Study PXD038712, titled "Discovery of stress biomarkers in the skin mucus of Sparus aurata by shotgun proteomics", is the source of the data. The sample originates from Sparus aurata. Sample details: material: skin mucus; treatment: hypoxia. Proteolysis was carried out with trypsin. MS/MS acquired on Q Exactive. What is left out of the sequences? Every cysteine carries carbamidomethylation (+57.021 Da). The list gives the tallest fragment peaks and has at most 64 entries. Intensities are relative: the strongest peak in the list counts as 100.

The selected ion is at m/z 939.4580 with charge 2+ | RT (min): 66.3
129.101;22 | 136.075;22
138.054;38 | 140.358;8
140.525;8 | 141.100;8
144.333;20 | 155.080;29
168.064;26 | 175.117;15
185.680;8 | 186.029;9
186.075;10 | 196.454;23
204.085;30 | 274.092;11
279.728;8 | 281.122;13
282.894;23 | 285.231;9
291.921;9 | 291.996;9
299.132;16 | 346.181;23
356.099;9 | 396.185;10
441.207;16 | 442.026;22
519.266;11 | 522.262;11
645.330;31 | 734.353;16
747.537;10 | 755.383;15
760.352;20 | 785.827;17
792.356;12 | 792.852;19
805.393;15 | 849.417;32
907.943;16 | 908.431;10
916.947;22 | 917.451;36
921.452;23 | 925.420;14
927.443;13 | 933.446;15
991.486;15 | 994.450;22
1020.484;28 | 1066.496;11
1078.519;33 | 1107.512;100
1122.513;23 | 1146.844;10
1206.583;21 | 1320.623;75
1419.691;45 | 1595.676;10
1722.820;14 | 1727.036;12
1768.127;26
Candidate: GSGGSIVNVSSQASQCALR
Conf.: 99%
Calculated mass: 1876.9061 Da; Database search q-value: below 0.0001; Organism: Sparus aurata
Peak annotations:
- y10, 1107.512
- y12, 1320.623
- y13, 1419.691
- y9, 1020.484
- y11, 1206.583
- b6-H2O, 441.207
- y6, 734.353
- y1, 175.117
- y7, 805.393
- y8, 933.446
- b11-H2O, 927.443
- y4, 519.266